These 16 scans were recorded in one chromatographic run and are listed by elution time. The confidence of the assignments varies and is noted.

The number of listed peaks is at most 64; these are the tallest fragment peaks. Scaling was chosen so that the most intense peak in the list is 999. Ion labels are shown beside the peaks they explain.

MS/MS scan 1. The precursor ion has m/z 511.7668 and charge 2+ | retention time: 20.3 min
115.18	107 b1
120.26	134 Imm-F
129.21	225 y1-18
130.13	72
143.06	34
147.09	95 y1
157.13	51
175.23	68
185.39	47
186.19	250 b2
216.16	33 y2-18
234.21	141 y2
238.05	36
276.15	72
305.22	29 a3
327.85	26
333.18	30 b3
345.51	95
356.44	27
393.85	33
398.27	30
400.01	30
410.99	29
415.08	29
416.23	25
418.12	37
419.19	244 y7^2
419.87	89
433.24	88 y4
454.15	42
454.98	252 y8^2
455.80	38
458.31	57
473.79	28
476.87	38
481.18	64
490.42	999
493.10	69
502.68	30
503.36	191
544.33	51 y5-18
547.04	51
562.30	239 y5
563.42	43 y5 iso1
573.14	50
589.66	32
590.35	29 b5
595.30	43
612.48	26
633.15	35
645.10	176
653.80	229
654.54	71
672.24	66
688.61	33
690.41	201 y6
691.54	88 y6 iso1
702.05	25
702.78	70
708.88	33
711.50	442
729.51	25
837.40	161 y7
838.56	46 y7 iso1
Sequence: (+43.01)-AAFKEAQSK
Confidence in the match: very likely
Calculated mass: 1021.5193 Da | Share of listed intensity explained: 40% | Order not fixed by the main ion series: A6-Q7

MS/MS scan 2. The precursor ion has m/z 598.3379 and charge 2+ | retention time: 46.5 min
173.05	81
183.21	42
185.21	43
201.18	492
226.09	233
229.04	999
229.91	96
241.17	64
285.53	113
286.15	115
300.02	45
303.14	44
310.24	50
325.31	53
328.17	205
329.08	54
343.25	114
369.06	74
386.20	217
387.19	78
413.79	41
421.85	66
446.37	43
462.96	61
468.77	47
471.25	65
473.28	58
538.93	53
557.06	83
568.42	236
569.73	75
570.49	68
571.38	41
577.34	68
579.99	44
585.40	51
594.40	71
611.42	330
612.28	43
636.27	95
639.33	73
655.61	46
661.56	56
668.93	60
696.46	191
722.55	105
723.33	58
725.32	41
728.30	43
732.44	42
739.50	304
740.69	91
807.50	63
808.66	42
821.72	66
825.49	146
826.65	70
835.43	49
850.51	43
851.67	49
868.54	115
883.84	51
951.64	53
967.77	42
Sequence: none found

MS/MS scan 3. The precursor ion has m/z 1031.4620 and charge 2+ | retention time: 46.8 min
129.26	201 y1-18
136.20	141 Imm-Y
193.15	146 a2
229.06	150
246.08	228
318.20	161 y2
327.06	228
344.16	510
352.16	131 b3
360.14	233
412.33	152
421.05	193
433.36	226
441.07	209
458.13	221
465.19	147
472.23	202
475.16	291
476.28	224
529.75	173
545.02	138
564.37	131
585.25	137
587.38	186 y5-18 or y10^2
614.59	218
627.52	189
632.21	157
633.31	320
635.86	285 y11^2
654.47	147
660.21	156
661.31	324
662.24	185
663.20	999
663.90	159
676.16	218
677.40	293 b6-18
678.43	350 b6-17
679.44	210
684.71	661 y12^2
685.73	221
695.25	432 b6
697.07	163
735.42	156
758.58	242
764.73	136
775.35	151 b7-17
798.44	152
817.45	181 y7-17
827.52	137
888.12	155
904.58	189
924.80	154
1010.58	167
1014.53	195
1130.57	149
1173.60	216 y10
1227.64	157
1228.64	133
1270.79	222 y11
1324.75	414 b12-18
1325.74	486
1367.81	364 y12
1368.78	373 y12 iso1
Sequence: GYMNNDPPPELNDEASK(+43.01)K
Confidence in the match: long shot
Lower-ranked matches: GYMNNDPPPELNDEASKK(+43.01), long shot

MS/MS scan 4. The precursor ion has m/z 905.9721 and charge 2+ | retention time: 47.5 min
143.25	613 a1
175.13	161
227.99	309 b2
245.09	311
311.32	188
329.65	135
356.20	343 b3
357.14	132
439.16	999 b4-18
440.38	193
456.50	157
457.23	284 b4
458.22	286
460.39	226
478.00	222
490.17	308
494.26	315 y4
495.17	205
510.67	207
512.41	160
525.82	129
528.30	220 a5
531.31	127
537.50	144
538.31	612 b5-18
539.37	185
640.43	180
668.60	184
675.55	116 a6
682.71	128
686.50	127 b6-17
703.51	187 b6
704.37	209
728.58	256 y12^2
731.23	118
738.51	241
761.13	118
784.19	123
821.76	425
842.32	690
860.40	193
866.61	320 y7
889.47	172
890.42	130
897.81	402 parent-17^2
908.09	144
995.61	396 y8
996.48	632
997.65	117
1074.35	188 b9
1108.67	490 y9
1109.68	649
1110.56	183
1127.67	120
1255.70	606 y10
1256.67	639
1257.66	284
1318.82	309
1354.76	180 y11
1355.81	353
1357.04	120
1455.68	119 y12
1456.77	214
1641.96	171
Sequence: (+57.02)-IGQTVFIEESRPYSK
Confidence in the match: toss-up

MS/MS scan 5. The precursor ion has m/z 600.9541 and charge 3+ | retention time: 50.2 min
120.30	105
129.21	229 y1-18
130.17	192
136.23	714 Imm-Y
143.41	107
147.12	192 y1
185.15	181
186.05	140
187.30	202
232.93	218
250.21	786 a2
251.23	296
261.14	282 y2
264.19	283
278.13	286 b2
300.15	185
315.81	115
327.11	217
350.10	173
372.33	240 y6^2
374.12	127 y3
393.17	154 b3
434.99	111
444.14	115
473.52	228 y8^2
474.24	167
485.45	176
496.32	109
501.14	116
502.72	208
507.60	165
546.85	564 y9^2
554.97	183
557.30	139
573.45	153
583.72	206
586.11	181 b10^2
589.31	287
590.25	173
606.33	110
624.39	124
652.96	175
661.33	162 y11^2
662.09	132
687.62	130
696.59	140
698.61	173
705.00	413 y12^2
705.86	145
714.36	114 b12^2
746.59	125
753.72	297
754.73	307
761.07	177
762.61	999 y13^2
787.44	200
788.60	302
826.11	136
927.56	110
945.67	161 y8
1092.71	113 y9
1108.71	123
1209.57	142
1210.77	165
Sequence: NYDSNN(+0.98)FSDLKQINK
Confidence in the match: toss-up
Lower-ranked matches: NYDSN(+0.98)NFSDLKQINK, toss-up

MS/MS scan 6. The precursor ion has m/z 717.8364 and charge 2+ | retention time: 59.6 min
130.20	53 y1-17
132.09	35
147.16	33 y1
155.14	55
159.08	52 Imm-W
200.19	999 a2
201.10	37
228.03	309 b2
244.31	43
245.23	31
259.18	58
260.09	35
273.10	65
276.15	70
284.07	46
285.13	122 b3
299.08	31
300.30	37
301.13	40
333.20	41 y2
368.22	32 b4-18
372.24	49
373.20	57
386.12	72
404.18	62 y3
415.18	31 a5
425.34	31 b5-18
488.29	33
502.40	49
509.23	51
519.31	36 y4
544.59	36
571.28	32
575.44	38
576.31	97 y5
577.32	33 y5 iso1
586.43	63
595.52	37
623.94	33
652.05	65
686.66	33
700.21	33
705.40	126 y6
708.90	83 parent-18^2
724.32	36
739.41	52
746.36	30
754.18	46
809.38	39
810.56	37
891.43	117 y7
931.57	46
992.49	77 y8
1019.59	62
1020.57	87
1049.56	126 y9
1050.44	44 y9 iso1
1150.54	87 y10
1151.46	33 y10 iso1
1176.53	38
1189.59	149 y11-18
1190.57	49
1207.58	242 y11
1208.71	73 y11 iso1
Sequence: (+57.02)-GLGTGTWEGDAWK
Confidence in the match: likely

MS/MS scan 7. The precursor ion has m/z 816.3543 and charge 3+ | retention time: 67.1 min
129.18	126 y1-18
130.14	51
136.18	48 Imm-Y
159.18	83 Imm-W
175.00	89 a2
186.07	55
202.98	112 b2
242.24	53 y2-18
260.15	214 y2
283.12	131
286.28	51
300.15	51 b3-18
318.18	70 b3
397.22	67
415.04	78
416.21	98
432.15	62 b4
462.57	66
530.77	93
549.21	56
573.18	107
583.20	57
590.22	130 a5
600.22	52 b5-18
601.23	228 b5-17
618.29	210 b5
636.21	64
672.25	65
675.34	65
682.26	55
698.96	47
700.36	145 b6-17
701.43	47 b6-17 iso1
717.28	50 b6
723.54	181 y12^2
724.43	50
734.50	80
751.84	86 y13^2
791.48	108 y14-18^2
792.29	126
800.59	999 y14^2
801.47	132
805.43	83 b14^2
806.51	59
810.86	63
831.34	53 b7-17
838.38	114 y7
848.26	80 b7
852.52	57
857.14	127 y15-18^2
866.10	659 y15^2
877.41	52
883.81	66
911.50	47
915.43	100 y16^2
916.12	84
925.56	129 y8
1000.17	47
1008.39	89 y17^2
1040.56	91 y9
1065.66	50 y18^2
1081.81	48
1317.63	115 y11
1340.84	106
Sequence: SDDNWVMPGKNYDSNN(+0.98)FSDLK
Confidence in the match: toss-up
Lower-ranked matches: SDDNWVMPGKNYDSN(+0.98)NFSDLK, toss-up

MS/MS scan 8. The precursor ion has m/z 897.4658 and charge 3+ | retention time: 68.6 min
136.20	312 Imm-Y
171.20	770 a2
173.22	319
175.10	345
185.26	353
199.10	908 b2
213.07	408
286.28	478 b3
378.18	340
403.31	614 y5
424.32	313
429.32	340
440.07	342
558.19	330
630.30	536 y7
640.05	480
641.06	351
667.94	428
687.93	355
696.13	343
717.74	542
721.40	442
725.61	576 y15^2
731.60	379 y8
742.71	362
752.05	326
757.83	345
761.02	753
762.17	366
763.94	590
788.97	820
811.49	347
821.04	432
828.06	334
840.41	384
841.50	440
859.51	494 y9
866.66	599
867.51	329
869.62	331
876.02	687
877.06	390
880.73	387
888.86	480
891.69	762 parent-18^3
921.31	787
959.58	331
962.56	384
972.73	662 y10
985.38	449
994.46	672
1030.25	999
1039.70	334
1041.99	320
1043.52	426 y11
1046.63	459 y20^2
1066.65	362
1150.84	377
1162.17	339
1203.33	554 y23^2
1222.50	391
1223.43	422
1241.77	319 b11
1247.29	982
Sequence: VVSPDTFERPIYAGN(+0.98)AIQTVQAGAGK
Confidence in the match: very likely
Calculated mass: 2689.3711 Da | Share of listed intensity explained: 27% | Order not fixed by the main ion series: P4-T6, F7-I11, Y12-N15, V20-Q21, A22-K26

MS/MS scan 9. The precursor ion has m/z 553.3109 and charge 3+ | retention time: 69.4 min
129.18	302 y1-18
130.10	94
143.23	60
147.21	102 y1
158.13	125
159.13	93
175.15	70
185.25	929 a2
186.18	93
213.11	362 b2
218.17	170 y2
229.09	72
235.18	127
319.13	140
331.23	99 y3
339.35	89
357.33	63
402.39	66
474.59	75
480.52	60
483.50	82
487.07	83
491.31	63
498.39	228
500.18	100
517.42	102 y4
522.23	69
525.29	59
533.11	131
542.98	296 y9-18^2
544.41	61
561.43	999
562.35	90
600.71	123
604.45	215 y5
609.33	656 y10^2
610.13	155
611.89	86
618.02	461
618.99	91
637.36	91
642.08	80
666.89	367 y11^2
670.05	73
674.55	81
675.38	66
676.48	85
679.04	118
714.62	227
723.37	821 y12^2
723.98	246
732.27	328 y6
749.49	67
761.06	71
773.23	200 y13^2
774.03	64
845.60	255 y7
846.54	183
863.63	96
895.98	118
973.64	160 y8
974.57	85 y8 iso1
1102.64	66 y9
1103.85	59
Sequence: IVLDN(+0.98)EKIQSWLAK
Confidence in the match: very likely
Calculated mass: 1656.9087 Da | Share of listed intensity explained: 49% | Order not fixed by the main ion series: none

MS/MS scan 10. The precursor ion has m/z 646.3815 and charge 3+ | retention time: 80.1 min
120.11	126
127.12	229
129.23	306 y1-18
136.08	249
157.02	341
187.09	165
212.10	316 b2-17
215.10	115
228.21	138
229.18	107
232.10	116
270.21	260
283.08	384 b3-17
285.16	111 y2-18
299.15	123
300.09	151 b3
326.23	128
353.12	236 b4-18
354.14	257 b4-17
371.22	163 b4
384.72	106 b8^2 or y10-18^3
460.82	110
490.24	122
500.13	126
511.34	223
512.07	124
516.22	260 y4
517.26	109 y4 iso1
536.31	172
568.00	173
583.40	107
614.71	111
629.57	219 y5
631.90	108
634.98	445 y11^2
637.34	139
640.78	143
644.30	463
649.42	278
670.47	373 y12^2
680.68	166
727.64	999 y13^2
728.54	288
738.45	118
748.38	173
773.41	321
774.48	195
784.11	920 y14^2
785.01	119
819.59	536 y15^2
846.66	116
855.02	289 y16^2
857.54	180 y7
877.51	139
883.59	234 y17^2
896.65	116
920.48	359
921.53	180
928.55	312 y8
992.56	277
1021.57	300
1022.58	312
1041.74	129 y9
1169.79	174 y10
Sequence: K(+43.01)GAALNAVQIAEVLVNRK
Confidence in the match: very likely
Lower-ranked matches: (+43.01)-KGAALNAVQIAEVLVNRK, long shot
Calculated mass: 1936.1218 Da | Share of listed intensity explained: 48% | Order not fixed by the main ion series: E12-V13, V15-K18

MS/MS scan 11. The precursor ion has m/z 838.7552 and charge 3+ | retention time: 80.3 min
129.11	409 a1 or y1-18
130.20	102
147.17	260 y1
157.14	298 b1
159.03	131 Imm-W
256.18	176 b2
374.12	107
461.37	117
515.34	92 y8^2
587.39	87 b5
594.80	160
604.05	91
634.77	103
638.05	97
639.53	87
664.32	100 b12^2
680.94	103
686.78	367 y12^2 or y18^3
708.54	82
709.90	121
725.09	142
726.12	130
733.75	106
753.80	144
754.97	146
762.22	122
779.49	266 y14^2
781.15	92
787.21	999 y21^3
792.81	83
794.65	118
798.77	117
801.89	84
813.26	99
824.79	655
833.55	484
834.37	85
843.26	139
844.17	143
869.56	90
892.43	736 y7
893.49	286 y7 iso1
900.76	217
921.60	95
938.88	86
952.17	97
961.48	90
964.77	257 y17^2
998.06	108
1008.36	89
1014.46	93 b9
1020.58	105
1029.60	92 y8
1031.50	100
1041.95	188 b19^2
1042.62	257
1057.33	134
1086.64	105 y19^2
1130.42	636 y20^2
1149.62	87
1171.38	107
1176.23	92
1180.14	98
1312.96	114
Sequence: (+43.01)-IVSDEEIKGELASAHPYAEWVK
Confidence in the match: likely

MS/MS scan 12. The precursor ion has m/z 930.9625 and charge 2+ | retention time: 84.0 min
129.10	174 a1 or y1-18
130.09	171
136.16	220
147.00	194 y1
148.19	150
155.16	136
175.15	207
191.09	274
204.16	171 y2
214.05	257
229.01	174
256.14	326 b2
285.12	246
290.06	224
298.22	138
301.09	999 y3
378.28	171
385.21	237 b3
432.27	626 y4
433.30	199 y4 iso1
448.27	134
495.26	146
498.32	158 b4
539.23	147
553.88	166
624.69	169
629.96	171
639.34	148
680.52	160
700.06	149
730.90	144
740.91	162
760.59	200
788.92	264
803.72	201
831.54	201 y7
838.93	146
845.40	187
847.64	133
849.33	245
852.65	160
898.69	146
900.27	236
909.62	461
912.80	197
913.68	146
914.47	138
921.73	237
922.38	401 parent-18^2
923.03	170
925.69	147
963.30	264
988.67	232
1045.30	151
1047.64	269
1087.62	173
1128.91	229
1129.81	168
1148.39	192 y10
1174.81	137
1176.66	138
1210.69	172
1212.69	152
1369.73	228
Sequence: (+43.01)-LVELSKSDDNWVMPGK
Confidence in the match: very likely
Calculated mass: 1859.9087 Da | Share of listed intensity explained: 28% | Order not fixed by the main ion series: L1-V2, S5-K6, S7-D9, N10-V12

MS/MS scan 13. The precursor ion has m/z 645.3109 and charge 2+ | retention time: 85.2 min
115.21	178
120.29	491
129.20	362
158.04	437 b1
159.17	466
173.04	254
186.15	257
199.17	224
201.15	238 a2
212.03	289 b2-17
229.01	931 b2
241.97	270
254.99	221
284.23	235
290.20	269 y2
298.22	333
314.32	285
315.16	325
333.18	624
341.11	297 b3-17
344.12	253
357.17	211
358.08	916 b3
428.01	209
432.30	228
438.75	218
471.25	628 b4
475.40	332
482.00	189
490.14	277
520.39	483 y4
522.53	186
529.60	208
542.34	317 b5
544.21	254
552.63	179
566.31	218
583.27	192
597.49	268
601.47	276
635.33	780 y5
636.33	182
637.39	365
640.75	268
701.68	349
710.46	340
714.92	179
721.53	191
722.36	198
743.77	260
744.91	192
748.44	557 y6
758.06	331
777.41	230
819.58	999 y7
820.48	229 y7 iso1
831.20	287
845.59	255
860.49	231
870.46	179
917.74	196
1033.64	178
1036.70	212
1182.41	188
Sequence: (+43.01)-NAELALDMVDR
Confidence in the match: very likely
Calculated mass: 1288.6082 Da | Share of listed intensity explained: 36% | Order not fixed by the main ion series: M8-V9, D10-R11

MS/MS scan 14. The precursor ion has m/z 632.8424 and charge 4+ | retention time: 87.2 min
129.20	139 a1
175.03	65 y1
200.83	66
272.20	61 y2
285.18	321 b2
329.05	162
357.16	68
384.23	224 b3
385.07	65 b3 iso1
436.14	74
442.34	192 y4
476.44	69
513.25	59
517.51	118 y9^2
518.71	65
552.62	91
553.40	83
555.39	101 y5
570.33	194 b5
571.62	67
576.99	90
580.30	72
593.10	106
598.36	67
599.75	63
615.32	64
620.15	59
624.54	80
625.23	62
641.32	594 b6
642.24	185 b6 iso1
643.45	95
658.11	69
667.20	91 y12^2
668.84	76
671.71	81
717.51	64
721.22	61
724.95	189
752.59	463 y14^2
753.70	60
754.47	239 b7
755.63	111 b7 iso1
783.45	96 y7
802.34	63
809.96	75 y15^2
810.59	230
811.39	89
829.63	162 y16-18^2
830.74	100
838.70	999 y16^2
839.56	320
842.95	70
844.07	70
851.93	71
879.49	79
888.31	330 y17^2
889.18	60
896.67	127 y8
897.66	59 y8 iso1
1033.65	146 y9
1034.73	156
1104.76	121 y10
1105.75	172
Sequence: (+57.02)-VQVGEALVGDGNEVAHIDLIIGPR
Confidence in the match: likely

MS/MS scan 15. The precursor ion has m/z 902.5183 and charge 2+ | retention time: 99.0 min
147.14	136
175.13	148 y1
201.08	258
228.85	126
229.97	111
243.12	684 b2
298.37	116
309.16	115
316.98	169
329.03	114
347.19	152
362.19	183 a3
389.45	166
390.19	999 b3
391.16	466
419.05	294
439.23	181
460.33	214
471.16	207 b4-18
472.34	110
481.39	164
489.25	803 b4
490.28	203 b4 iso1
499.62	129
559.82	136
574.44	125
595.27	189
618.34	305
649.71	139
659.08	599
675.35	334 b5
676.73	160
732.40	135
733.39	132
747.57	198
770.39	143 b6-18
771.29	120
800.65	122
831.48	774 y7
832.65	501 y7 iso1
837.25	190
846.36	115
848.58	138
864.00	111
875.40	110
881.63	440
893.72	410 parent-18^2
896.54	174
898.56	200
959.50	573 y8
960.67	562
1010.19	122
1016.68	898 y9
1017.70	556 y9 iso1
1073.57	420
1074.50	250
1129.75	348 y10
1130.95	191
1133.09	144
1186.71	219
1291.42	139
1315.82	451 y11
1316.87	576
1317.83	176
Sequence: (+43.01)-AQFVWLGKPAIYLVR
Confidence in the match: likely

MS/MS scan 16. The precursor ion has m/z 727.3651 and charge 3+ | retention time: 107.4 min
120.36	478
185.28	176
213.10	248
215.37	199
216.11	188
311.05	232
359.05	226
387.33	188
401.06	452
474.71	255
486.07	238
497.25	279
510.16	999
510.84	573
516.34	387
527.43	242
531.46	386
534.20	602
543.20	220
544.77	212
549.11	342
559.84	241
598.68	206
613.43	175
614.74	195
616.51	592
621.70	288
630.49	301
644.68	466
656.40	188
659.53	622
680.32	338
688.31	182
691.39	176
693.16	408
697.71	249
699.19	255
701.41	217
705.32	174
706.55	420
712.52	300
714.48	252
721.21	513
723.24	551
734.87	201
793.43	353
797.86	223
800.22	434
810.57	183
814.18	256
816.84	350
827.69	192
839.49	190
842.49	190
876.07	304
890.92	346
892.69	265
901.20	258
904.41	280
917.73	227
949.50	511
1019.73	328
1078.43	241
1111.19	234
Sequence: unknown

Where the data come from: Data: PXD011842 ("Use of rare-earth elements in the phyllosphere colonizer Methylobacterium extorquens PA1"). Taxonomy: Methylorubrum extorquens PA1. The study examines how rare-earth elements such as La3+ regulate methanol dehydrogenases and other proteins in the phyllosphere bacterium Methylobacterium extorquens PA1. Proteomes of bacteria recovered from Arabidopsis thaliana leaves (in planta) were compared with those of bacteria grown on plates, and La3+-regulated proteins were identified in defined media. Sample conditions: strain: PA1; material: bacterial cells. Proteolytic enzyme: trypsin. Fragment spectra were generated by HCD and measured on Orbitrap Fusion. Low-resolution MS/MS; allow 0.5 m/z on fragment masses.